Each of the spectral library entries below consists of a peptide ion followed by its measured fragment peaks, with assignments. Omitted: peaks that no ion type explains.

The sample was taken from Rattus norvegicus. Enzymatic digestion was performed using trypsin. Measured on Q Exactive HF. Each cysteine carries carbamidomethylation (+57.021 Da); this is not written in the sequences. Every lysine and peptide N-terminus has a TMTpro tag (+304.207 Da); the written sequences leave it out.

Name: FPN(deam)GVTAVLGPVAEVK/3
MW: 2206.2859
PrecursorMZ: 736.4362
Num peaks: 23
120.081 17 imm. F
155.082 14 int(GP)
169.134 32 int(PV-CO)
197.128 16 int(PV)
268.166 11 int(LGP)
305.215 12 cleaved tag
397.208 11 int(PVAE)
451.320 87 y1
452.282 47 b1
550.389 54 y2
679.432 58 y3
750.469 82 y4
820.453 48 b5
903.490 88 b6-H2O
921.501 49 b6
946.590 87 y6
974.527 100 b7-H2O
992.538 63 b7
1003.612 68 y7
1091.606 68 b8
1116.695 21 y8
1204.690 34 b9
1261.713 40 b10
Probability correct: 0.95

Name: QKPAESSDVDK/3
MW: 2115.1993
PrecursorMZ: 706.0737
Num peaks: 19
305.214 41 cleaved tag
433.272 32 b1
451.320 73 y1
566.347 34 y2
665.415 42 y3
780.442 18 y4
837.579 22 a2
865.575 72 b2
867.474 21 y5
954.506 41 y6
1033.664 20 b4
1083.549 17 y7
1162.706 45 b5
1249.739 17 b6
1251.640 100 y9
1451.798 96 b8
1550.867 20 b9
1665.892 68 b10
1683.935 42 y10
Probability correct: 0.99

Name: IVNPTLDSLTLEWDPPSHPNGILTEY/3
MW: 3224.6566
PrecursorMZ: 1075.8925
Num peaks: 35
110.071 6 imm. H
136.076 12 imm. Y
159.092 12 imm. W
187.144 7 int(TL-CO)
197.128 7 int(TL-H2O)
203.103 10 int(TE-CO)
215.139 9 int(TL)
231.098 12 int(TE)
293.113 14 y2-H2O
305.214 9 cleaved tag
390.305 6 a1
418.299 24 b1
419.204 13 int(PPSH)
427.219 13 int(PTLD)
517.367 26 b2
631.410 80 b3
801.515 8 a5
811.500 48 b5-H2O
829.511 53 b5
906.457 16 y8
924.583 35 b6-H2O
942.596 27 b6
1039.606 9 b7-H2O
1057.622 38 b7
1126.645 23 b8-H2O
1144.657 29 b8
1227.603 7 y11
1239.727 11 b9-H2O
1257.738 7 b9
1306.647 6 y12-H2O
1307.627 7 y12-NH3
1324.654 100 y12
1340.775 22 b10-H2O
1358.785 21 b10
1439.682 8 y13
Probability correct: 0.99

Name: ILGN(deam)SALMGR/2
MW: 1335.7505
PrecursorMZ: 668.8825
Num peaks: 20
112.087 6 imm. R-NH3
158.092 9 y1-NH3
175.119 34 y1
215.114 6 y2-NH3
232.140 5 y2
305.214 29 cleaved tag
346.154 7 y3-NH3
363.181 5 y3
390.304 14 a1
418.298 26 b1
531.383 8 b2
547.303 5 y5
634.334 100 y6
703.431 18 b4
772.453 6 b5-H2O
790.464 11 b5
806.382 18 y8
861.501 27 b6
919.465 39 y9
974.584 14 b7
Probability correct: 0.99